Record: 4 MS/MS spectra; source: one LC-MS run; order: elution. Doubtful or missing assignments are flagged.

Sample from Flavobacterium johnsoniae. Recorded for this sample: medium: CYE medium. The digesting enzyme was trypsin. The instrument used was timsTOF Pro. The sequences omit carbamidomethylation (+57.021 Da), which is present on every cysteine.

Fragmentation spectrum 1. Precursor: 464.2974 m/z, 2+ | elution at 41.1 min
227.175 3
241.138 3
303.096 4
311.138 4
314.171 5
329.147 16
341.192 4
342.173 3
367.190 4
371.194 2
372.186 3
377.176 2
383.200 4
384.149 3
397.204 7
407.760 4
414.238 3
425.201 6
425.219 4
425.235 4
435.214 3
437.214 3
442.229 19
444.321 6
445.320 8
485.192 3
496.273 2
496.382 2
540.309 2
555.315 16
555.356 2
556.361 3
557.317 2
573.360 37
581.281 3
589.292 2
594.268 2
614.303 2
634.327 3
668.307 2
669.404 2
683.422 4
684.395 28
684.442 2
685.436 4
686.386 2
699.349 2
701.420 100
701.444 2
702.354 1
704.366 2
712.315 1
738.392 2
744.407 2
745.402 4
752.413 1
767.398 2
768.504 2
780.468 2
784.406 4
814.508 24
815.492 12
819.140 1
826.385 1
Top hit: IIQEAIIK [0.85] / other [0.15]
Precursor error: +0.2 ppm
Interpreted peaks:
227.175 3 b2+
241.138 3 unassigned
303.096 4 unassigned
311.138 4 internal QEA-H2O
314.171 5 internal EAI
329.147 16 internal QEA
341.192 4 unassigned
342.173 3 unassigned
367.190 4 unassigned
371.194 2 internal IQE
372.186 3 unassigned
377.176 2 unassigned
383.200 4 unassigned
384.149 3 unassigned
397.204 7 unassigned
407.760 4 y7++
414.238 3 unassigned
425.201 6 unassigned
425.219 4 unassigned
425.235 4 unassigned
435.214 3 unassigned
437.214 3 unassigned
442.229 19 internal IQEA
444.321 6 y4+
445.320 8 unassigned
485.192 3 unassigned
496.273 2 unassigned
496.382 2 unassigned
540.309 2 unassigned
555.315 16 b5+
555.356 2 y5-H2O+
556.361 3 unassigned
557.317 2 unassigned
573.360 37 y5+
581.281 3 unassigned
589.292 2 unassigned
594.268 2 unassigned
614.303 2 unassigned
634.327 3 unassigned
668.307 2 unassigned
669.404 2 unassigned
683.422 4 y6-H2O+
684.395 28 y6-NH3+
684.442 2 unassigned
685.436 4 unassigned
686.386 2 unassigned
699.349 2 unassigned
701.420 100 y6+
701.444 2 unassigned
702.354 1 unassigned
704.366 2 unassigned
712.315 1 unassigned
738.392 2 unassigned
744.407 2 unassigned
745.402 4 unassigned
752.413 1 unassigned
767.398 2 unassigned
768.504 2 unassigned
780.468 2 unassigned
784.406 4 unassigned
814.508 24 y7+
815.492 12 unassigned
819.140 1 unassigned
826.385 1 unassigned

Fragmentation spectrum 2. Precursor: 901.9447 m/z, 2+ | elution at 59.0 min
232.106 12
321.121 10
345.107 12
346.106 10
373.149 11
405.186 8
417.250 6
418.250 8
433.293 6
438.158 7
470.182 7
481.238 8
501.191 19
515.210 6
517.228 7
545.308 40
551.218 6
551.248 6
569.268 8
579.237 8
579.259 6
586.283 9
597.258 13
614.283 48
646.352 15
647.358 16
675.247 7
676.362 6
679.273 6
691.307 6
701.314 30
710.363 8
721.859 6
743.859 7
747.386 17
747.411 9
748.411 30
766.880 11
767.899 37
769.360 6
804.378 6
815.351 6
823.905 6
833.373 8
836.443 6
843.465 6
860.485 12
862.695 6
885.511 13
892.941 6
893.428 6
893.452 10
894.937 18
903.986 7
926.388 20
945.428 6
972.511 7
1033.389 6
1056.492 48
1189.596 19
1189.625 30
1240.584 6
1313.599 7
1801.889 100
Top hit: none found

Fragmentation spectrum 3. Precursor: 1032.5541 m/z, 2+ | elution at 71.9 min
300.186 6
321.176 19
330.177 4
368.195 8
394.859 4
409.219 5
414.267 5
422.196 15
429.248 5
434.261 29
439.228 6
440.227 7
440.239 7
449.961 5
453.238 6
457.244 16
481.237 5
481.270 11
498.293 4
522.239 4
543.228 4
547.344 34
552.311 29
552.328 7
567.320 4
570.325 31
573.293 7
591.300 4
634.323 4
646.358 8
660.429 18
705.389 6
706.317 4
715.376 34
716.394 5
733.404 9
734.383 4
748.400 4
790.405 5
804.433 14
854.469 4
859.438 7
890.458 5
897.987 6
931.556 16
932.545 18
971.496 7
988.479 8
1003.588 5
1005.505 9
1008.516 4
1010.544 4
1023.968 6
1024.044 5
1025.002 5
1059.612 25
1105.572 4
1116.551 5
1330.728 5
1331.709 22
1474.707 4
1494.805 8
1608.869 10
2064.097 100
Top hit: no confident match
Part of the spectrum fits: GAAASVLYGSQGANGVILLSSK [z=2] - y3+ 321.176, y4+ 434.261, b6+ 457.244, y5+ 547.344, b7+ 570.325, y6+ 660.429, b9+ 790.405, b11+ 1005.505, y14+ 1330.728

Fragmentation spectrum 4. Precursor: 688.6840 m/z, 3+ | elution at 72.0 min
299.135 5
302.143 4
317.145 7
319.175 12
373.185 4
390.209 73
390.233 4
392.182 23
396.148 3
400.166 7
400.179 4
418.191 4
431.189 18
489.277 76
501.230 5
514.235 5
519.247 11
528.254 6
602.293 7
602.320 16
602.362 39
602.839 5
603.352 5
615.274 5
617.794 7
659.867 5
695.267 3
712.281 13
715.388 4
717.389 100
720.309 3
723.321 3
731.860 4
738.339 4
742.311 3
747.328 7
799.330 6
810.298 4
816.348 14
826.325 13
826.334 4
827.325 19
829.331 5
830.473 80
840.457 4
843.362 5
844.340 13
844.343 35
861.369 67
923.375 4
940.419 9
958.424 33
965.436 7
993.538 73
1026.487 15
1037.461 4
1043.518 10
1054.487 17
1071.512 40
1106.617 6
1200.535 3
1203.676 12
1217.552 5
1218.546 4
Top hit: none found